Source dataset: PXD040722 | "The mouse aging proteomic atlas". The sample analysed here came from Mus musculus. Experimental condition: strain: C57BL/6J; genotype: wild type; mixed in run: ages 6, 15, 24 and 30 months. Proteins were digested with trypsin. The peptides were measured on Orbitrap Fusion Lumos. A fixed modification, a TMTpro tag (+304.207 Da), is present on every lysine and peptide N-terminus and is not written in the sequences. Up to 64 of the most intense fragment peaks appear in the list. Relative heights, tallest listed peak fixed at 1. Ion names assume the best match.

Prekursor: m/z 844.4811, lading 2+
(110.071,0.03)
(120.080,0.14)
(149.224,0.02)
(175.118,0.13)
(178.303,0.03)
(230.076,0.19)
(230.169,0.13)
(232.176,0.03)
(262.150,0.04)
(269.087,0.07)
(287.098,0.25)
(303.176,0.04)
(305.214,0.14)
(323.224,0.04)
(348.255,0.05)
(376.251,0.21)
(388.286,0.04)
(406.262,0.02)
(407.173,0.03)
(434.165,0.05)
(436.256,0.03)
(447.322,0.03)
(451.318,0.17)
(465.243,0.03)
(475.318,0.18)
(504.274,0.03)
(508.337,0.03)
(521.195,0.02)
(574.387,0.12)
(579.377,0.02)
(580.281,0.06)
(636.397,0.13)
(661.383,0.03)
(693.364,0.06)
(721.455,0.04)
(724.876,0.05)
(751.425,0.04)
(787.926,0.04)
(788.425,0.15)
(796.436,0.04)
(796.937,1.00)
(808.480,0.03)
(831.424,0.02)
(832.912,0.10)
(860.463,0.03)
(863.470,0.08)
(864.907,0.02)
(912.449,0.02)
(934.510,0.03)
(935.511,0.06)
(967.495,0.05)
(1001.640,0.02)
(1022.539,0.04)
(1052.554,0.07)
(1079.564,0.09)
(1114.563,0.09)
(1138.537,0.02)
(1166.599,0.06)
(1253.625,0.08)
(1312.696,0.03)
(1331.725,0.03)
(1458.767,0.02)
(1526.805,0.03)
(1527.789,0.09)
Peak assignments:
- y1, 451.318
- y2, 579.377
- y3, 636.397
- y4, 751.425
- y6, 967.495
- y7, 1114.563
- y9, 1312.696
- b1, 376.251
- b2, 475.318
- b3, 574.387
- b4, 721.455
- b5, 808.480
- b7, 1052.554
- a1, 348.255
- a2, 447.322
- immonium F, 120.080
- whole tag, 305.214
ID: AVVFSEDGQK
Assignment confidence: 99%
Lower-ranked matches: none
Elemental formula: C63[13C]14H124N14[15N]4O23 | Intensity explained: 30% | Observed mass: 1686.948 Da | Residues the ladder does not order: none